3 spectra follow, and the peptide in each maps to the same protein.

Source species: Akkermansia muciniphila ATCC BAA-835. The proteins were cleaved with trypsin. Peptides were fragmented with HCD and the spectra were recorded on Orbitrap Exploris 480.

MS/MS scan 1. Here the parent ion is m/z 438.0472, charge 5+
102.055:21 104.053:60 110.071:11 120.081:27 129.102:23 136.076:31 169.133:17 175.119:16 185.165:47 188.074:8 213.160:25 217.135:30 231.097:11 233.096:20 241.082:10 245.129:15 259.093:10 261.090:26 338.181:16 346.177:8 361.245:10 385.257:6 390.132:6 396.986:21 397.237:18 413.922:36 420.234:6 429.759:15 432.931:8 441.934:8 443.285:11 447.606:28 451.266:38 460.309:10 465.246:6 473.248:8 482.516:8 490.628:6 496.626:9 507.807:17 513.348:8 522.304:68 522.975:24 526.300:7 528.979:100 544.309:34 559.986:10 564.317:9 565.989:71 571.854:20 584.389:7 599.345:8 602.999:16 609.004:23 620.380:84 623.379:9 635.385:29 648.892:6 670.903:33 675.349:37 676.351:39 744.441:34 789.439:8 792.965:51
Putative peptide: VLMEEPFTPKELKEAIRR
How sure: 0.99
Fragment annotation:
ion	m/z
immonium E	102.055
immonium M	104.053
immonium F	120.081
y1	175.119
a2	185.165
b2	213.160
PF-28 internal	217.135
EE-28 internal	231.097
ME-28 internal	233.096
EE-18 internal	241.082
PF internal	245.129
EE internal	259.093
ME internal	261.090
PFT internal	346.177
MEE internal	390.132
y10(3+)	413.922
y7(2+)	443.285
y11(3+)	447.606
b4	473.248
y12(3+)	496.626
y8(2+)	507.807
y13(3+)	528.979
y9(2+)	571.854
y10(2+)	620.380
y11(2+)	670.903
y12(2+)	744.441
y13(2+)	792.965
Likely interfering peptide: KSLSGAMLALYR, charge 3, m/z 437.25; its peaks: y2 338.181, y3 451.266, y4 522.304, b6 544.309, y5 635.385, b7 675.349

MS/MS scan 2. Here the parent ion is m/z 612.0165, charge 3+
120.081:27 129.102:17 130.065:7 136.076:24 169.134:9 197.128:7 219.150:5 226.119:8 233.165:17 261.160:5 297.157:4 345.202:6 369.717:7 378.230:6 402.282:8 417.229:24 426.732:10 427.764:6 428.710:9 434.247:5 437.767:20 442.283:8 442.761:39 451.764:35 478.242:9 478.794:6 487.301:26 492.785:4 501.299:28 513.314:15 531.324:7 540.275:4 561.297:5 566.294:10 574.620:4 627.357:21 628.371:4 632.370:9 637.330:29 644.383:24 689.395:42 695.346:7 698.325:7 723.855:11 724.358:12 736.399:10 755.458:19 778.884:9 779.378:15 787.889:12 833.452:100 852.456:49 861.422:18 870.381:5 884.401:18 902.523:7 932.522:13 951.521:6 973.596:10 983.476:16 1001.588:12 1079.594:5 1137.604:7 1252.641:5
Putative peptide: RATIANKFVPVAGGSAFK
How sure: 0.99
Fragment annotation:
ion	m/z
immonium F	120.081
y1-18	129.102
VP-28 internal	169.134
VP internal	197.128
b7-17(2+)	369.717
b7(2+)	378.230
y9(2+)	417.229
b8-18(2+)	442.761
b8(2+)	451.764
b9-17(2+)	492.785
b9(2+)	501.299
b5	513.314
y6	566.294
b6	627.357
y7	637.330
y8	736.399
b7	755.458
y9	833.452
b8	902.523
y10	932.522
a9	973.596
b9	1001.588
y11	1079.594
Likely interfering peptide: IFQGHDWVYGTEVRK, charge 3, m/z 612.31; its peaks: b2 261.160, y3 402.282, y4 531.324, y5 632.370, y6 689.395, b6 698.325, y7 852.456, b7 884.401, y8 951.521, b8 983.476, y9 1137.604, y10 1252.641

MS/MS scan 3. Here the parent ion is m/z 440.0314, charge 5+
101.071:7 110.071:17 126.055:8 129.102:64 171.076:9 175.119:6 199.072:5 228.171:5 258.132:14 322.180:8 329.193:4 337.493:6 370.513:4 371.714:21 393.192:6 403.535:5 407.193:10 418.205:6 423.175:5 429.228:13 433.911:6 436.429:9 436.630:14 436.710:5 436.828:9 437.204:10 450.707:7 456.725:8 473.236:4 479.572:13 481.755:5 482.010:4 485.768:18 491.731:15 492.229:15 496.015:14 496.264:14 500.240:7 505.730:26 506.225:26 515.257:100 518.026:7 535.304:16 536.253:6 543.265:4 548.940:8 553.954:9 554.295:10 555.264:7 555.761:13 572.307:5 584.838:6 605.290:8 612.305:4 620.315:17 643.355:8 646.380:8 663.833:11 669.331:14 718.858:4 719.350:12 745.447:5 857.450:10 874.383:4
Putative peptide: QSGGRGQYGHVVIDVKPNER
How sure: 0.99
Fragment annotation:
ion	m/z
a1	101.071
immonium H	110.071
y1	175.119
b2-17	199.072
VK internal	228.171
y4(2+)	258.132
y5(2+)	322.180
y6(2+)	371.714
y3	418.205
y7(2+)	429.228
precursor-18(5+)	436.429
precursor-17(5+)	436.630
precursor-17(5+)+i	436.828
b9-18(2+)	437.204
y8(2+)	485.768
b10-18(2+)	505.730
b10-17(2+)	506.225
y4	515.257
y9(2+)	535.304
b6	543.265
b11-18(2+)	555.264
b11-17(2+)	555.761
y10(2+)	584.838
b12-17(2+)	605.290
y5	643.355
b14-18(2+)	718.858
b14-17(2+)	719.350
y7	857.450
b9-17	874.383

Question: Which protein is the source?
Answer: Elongation factor G (fusA, B2UMU2).

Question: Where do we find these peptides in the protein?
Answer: VLMEEPFTPKELKEAIRR (252-269), RATIANKFVPVAGGSAFK (269-286), QSGGRGQYGHVVIDVKPNER (522-541).

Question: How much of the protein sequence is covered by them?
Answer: Sequence coverage: 55/715 residues, 8%.